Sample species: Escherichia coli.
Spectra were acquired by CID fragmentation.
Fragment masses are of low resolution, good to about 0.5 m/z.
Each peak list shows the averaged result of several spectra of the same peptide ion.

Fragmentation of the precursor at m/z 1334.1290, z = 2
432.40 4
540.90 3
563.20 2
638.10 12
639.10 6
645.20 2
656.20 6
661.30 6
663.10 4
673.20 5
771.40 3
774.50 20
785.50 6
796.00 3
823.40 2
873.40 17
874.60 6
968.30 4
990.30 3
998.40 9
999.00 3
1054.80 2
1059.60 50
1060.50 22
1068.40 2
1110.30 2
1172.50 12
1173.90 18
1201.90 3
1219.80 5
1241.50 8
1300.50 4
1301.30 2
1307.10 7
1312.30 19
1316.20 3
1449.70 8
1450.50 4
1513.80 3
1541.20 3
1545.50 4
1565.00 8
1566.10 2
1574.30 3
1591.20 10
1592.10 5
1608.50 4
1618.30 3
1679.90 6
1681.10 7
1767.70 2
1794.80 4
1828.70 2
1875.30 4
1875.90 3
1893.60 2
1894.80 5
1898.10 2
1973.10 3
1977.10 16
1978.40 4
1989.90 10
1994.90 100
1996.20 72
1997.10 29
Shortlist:
- MNLNSIPAFDDNYIWVLNDEAGR: secure
Backbone bonds with an ion: 10 of 22; From protein: Hydroxyacylglutathione hydrolase GloB (gloB, P0AC84); Organism: Escherichia coli; Order not fixed by the main ion series: M1-S5, P7-F9, N12-Y13, N18-D19, E20-R23
Peak identities:
- 432.40: y4
- 661.30: y6
- 774.50: y7
- 873.40: y8
- 1059.60: y9
- 1172.50: y10
- 1449.70: y12
- 1679.90: y14
- 1994.90: y17
- 998.40: y17^2+
- 1054.80: y18^2+
- 673.20: b6
- 1794.80: b15
- 1977.10: y17-18
- 656.20: b6-17
- 823.40: b8-18
- 1875.90: b16-18
- 1989.90: b17-17
- 645.20: a6
- 874.60: y8 M+1
- 1060.50: y9 M+1
- 1450.50: y12 M+1
- 1681.10: y14 M+1